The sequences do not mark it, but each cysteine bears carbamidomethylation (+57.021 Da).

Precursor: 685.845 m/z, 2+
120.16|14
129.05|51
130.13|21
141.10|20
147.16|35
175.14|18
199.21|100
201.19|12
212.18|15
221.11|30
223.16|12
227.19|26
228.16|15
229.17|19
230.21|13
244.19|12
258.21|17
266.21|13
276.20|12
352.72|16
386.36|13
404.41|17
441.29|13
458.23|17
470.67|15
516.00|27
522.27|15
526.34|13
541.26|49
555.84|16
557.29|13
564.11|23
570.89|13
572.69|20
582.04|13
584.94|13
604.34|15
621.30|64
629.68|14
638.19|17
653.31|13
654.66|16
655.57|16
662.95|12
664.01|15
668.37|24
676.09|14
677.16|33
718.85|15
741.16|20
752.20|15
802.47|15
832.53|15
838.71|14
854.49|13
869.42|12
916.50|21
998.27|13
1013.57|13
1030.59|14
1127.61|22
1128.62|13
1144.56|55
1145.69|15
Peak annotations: 147.16 y1 +K, 276.20 y2 +E, 541.26 y4 +HQ, 802.47 y6 +NF, 916.50 y7 +N, 1030.59 y8 +N, 516.00 y8 2+, 1144.56 y9 +N, 227.19 b2 +II, 129.05 y1-H2O, 258.21 y2-H2O, 199.21 a2, 677.16 precursor-H2O 2+, 120.16 imm F, 1145.69 y9 isotope
Ranking:
  IINNNNFHQEK, 99%
Formula: C59H91N19O19 | Theoretical neutral mass: 1369.6739 Da | Cleavages seen: 7 of 10 | Neutral mass: 1369.675 Da | Residues the ladder does not order: N6-F7, H8-Q9

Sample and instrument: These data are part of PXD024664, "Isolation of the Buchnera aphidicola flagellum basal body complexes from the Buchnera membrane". The specimen is from Buchnera aphidicola str. APS (Acyrthosiphon pisum). Sample details: strain: APS (symbiont of Acyrthosiphon pisum); material: Buchnera cells isolated from pea aphids; host: Acyrthosiphon pisum line LSR1, 4th instar. Proteolytic enzyme: trypsin. For these measurements the instrument was Orbitrap Fusion. Fragment m/z values are accurate only to about 0.5.